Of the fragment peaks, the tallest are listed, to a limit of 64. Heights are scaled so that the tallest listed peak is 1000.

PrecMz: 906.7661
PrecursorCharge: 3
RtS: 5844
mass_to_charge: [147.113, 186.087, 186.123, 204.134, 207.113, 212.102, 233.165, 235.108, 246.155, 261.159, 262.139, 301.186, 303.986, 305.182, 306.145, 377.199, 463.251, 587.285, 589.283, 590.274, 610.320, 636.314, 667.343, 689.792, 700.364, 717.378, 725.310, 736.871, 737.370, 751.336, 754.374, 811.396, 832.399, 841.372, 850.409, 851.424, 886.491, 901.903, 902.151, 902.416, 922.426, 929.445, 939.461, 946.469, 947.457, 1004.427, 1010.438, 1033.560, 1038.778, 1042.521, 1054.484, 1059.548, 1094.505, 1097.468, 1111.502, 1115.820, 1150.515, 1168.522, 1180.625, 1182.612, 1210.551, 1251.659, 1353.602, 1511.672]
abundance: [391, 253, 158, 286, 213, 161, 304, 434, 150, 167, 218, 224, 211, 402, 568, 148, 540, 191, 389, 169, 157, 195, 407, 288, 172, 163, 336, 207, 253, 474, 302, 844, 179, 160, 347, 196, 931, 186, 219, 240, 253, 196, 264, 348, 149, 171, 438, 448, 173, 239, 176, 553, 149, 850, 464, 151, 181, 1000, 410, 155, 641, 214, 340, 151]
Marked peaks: {"y1": 147.113, "y8": 886.491, "y9": 1033.560, "y10": 1180.625, "y11": 1251.659, "b9": 1004.427}
Top hit: ATIANM(+15.99)C(+57.02)PEYGATAAFFPVDEVSIK (highly likely)
PTMs: oxidation on M6 and carbamidomethylation on C7
Chemical formula: C121H184N28O39S2
Calculated mass: 2717.2717 Da
Precursor mass error: +1.8 ppm
Bonds covered: 6 of 24
Precursor neutral mass: 2717.276 Da

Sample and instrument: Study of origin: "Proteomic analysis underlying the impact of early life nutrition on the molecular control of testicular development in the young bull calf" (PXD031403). Source organism: Bos taurus. Recorded for this sample: material: testes parenchyma. Peptides were produced with trypsin as the protease. Acquisition details: instrument Q Exactive, fragmentation HCD.